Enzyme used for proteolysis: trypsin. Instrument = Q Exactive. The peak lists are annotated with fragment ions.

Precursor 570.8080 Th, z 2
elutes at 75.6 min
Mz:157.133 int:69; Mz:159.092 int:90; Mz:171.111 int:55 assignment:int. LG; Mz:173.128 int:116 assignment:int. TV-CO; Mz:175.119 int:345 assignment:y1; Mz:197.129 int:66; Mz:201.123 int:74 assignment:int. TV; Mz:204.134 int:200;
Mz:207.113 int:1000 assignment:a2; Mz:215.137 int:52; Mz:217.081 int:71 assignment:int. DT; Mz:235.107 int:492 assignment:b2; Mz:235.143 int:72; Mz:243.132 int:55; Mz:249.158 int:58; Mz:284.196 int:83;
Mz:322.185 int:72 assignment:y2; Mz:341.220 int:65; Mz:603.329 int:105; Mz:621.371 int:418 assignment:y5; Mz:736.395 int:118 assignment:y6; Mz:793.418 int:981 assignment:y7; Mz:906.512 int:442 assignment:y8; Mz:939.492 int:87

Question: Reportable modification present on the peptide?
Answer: The answer is no.

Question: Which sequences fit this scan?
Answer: AYLGDTVVFR
Confidence: firm